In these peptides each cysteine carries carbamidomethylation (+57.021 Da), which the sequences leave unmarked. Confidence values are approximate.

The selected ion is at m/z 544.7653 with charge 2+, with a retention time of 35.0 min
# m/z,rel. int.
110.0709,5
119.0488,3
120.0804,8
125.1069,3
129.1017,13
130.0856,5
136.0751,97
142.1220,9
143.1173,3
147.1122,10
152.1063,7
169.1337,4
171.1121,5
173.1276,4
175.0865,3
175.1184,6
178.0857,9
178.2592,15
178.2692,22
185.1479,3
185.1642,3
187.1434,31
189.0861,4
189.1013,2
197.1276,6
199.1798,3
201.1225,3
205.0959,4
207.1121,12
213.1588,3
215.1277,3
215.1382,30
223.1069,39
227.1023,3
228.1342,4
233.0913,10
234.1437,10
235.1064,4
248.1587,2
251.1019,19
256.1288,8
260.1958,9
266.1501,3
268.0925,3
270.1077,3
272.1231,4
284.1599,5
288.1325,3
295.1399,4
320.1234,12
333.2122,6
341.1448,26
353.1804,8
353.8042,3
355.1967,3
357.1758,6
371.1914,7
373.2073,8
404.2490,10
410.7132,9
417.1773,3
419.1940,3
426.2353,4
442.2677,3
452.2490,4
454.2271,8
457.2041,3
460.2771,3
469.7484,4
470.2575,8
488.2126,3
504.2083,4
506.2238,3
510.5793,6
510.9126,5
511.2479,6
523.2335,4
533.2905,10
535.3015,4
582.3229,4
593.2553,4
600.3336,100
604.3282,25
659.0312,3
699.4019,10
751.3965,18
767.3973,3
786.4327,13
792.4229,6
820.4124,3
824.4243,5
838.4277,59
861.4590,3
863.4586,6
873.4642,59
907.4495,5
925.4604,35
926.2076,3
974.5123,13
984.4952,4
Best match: YSSFAEAVSK
Chance of being right: 0.99
Mods: none
Chemical formula: C49H73N11O17
Error: -2.3 ppm
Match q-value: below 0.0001
Order taken from the database: none
Labelled peaks:
120.0804,imm F
129.1017,y1-H2O+
130.0856,y1-NH3+
136.0751,imm Y
147.1122,y1+
223.1069,a2+
233.0913,b2-H2O+
234.1437,y2+
251.1019,b2+
272.1231,internal-AEA
320.1234,b3-H2O+
333.2122,y3+
371.1914,internal-AEAV
404.2490,y4+
410.7132,y8-H2O++
419.1940,internal-FAEA
454.2271,y9-H2O++
533.2905,y5+
604.3282,y6+
751.3965,y7+
820.4124,y8-H2O+
838.4277,y8+
907.4495,y9-H2O+
925.4604,y9+

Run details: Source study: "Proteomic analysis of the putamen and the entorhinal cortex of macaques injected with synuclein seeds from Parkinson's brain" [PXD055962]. Experimental condition: organism: Papio (baboon). Digestion protease: trypsin. The instrument was Orbitrap Fusion Lumos, and the fragmentation method was HCD.